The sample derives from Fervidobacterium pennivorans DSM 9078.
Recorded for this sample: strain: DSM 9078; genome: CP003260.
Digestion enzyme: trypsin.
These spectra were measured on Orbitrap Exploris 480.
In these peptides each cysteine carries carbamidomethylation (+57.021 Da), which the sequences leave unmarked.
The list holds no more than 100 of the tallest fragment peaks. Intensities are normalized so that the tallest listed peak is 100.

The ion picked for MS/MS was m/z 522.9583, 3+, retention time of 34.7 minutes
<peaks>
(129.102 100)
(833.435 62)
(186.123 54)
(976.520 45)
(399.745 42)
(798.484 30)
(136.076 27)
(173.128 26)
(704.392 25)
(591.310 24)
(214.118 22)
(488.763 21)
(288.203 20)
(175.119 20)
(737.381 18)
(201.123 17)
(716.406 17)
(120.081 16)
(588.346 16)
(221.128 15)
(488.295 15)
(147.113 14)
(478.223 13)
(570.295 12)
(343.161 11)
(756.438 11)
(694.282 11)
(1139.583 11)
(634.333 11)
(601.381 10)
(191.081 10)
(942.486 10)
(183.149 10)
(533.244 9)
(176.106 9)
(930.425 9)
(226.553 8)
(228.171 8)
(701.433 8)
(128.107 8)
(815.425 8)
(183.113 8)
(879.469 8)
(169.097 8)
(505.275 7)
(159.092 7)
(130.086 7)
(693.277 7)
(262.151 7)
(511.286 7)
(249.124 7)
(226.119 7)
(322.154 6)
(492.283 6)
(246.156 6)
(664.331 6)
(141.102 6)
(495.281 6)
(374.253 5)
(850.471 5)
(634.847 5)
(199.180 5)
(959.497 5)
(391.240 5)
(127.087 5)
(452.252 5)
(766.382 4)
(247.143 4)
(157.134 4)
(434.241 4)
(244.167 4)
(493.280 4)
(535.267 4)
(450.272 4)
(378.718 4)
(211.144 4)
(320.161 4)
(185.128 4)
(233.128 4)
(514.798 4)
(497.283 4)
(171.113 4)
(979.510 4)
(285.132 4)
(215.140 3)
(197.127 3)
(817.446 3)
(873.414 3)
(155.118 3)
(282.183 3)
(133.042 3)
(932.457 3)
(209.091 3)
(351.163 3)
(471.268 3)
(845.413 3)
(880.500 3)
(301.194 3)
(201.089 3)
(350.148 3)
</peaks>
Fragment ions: y1 (175.119), y2 (246.156), y3 (374.253), y4 (488.295), y5 (601.381), y5^2 (301.194), y6 (716.406), y7 (879.469), y8 (976.520), y8^2 (488.763), y9 (1139.583), y9^2 (570.295), b2 (201.123), y4-NH3 (471.268), y8-NH3 (959.497), b2-H2O (183.113), b3-H2O (282.183), a2 (173.128), int DLN (343.161), int TVKY (492.283), imm(Y) (136.076)
Plausible peptides: {"VTVKYPYDLNKAR": 0.99}
Modified residues: none | Molecular formula: C72H115N19O20 | Precursor mass error: -2.2 ppm | Order taken from the database: V1-T2, V3-K4